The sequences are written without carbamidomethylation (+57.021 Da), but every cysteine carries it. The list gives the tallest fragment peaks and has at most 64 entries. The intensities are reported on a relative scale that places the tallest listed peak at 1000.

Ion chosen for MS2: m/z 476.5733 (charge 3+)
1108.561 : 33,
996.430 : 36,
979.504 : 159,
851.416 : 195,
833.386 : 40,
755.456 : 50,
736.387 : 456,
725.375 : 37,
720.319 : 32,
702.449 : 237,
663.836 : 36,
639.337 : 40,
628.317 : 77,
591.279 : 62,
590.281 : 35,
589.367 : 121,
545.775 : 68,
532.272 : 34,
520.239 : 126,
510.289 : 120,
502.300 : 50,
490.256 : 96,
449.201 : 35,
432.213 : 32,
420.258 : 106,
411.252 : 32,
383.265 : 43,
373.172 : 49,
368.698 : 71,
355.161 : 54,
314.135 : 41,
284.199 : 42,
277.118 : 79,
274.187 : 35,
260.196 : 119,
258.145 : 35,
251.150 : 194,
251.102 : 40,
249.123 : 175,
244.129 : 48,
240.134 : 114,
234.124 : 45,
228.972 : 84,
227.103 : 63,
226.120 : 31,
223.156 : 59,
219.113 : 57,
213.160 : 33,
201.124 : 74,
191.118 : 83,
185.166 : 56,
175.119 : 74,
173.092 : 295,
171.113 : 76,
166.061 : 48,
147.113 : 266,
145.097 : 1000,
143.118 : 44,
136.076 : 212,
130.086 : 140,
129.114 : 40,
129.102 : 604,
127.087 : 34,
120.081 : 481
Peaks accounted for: y1 at 147.113, y2 at 260.196, y4 at 510.289, y5 at 639.337, y6 at 736.387, y6 2+ at 368.698, y7 at 851.416, y8 at 979.504, y8 2+ at 490.256, y9 at 1108.561, y10 2+ at 628.317, y11 2+ at 663.836, b2 at 173.092, b4 at 449.201, y1-H2O at 129.102, y1-NH3 at 130.086, y9-H2O 2+ at 545.775, a2 at 145.097, AF-CO internal at 191.118, AF internal at 219.113, PE internal at 227.103, EK-H2O internal at 240.134, KD internal at 244.129, FE-CO internal at 249.123, SY internal at 251.102, EK internal at 258.145, FE internal at 277.118, PES internal at 314.135, EKD-H2O internal at 355.161, EKD internal at 373.172, FEKD internal at 520.239, PESYL internal at 590.281, imm(F) at 120.081, imm(Y) at 136.076
Likeliest peptide: TAFEKDPESYLK, probability 99%
Modifications: none
Explained intensity: 75%
Bond coverage: 10 of 11
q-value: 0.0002
Stretches of unproven order: S9-Y10

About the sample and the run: Conditions of this sample: organism: Metallosphaera javensis and Candidatus Micrarchaeota ARM-1; material: whole cells; treatment: co-culture with symbiont ARM-1. Proteins were proteolysed with trypsin. Fragment spectra were generated by HCD and measured on Orbitrap Exploris 480.